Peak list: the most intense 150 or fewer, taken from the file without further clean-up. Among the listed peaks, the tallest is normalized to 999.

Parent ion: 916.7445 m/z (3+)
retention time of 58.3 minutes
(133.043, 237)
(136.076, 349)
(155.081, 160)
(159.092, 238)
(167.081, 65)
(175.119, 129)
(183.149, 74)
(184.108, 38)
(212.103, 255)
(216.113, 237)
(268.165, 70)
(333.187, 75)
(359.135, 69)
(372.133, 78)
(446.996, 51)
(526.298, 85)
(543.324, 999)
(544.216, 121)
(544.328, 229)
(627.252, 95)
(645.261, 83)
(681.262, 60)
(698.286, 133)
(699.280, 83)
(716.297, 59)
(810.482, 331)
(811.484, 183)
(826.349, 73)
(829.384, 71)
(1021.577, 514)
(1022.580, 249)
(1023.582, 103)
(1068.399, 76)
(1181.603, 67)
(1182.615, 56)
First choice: [+57.0215]-WDGQTAIC[+57.0215]DDGAGYC[+57.0215]PNPGIPIGTR
ID confidence: uncertain, 40%
Other candidates: anything else, uncertain, 60%
Annotated peaks: Imm-C(cam) at 133.043, Imm-Y at 136.076, int PG at 155.081, Imm-W at 159.092, y1+ at 175.119, int PN-CO at 184.108, int PN at 212.103, a1+ at 216.113, int PGI at 268.165, y3+ at 333.187, b2+ at 359.135, int C[+57.0215]PN at 372.133, y5-NH3+ at 526.298, y5+ at 543.324, b4+ at 544.216, y5+ isotope at 544.328, b5-H2O+ at 627.252, b5+ at 645.261, b6-H2O+ at 698.286, b6+ at 716.297, y8+ at 810.482, y8+ isotope at 811.484, b7+ at 829.384, y10+ at 1021.577, y10+ isotope at 1022.580, y10+ 2nd isotope at 1023.582, y11+ at 1181.603, y11+ isotope at 1182.615

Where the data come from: Sample from Mus musculus. Recorded for this sample: strain: CD1; material: plasma; extract: heparin-bound fraction; health: normal pancreas. Cleaved with trypsin. Measurements were performed with Q Exactive as the instrument.